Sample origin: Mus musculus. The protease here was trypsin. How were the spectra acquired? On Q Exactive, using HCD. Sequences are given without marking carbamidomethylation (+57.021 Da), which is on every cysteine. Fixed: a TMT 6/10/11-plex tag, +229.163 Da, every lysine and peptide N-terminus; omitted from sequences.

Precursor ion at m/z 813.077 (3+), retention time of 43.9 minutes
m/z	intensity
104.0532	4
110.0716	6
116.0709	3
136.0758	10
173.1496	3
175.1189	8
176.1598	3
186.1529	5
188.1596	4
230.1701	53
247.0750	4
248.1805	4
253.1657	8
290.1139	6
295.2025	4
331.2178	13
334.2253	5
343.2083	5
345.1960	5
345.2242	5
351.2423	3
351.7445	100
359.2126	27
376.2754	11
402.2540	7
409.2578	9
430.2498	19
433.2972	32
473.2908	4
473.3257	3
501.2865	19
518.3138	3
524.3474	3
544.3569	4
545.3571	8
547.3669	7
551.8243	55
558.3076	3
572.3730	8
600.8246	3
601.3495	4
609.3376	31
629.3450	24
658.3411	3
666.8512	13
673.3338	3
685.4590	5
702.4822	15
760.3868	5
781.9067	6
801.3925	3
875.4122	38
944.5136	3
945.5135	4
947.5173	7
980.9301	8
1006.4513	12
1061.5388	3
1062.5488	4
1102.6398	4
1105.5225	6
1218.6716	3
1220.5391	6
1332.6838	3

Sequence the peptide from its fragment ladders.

Converting the precursor at m/z 813.077 (3+) to neutral mass gives 2436.209 Da.

y-ion ladder, read starting at the C-terminus, from H2O plus a proton (19.018):
y1 376.2754: +357.2576 = K(+229.16)
y2 433.2972: +57.0218 = G
y4 702.4822: +269.1850 = a gap, perhaps L/I + R
y 1102.6398: +400.1576 = a gap (residues unknown)
y 1332.6838: +230.0440 = a mass that would fit D + D
What remains between the final y ion and the whole peptide (MH+)? 1104.53 = a gap (residues unknown)

b series, N-terminal end first, starting from the mass of a proton (1.007):
b1 359.2126: +358.2053 = E with the terminal +229.16
b2 430.2498: +71.0372 = A
b3 501.2865: +71.0367 = A
b4 629.3450: +128.0585 = Q
b5 760.3868: +131.0418 = M
b6 875.4122: +115.0254 = D
b7 1006.4513: +131.0391 = M
b8 1105.5225: +99.0712 = V
b9 1220.5391: +115.0166 = a mass that would fit D

Across the two ladders, b 1220.5391 to the complement of y 1102.6398: 115.04 = D

These singly charged ions give only part of the sequence: EAAQMDMV(115.0166 Da)D(400.1576 Da)(269.1850 Da)GK.

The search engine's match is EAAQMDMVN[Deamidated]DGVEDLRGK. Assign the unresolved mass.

Gap 115.0166 -> N[Deamidated] (115.027)
Gap 400.1576 -> GVED (400.159)
Gap 269.1850 -> LR (269.185)
Total: 2436.203 Da calculated, 2436.209 Da from the precursor.

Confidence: 99%
Assigned peaks:
  104.0532 immonium M
  230.1701 tag ion
  247.0750 MD internal
  295.2025 y(3)++
  331.2178 a(1)+
  351.7445 y(4)++
  359.2126 b(1)+
  376.2754 y(1)+
  402.2540 a(2)+
  409.2578 y(5)++
  430.2498 b(2)+
  433.2972 y(2)+
  473.2908 a(3)+
  501.2865 b(3)+
  551.8243 y(8)++
  572.3730 y(3)-NH3+
  600.8246 y(9)-NH3++
  601.3495 a(4)+
  609.3376 y(9)++
  629.3450 b(4)+
  658.3411 y(10)-NH3++
  666.8512 y(10)++
  685.4590 y(4)-NH3+
  702.4822 y(4)+
  760.3868 b(5)+
  781.9067 y(12)++
  875.4122 b(6)+
  1006.4513 b(7)+
  1102.6398 y(8)+
  1105.5225 b(8)+
  1220.5391 b(9)+
  1332.6838 y(10)+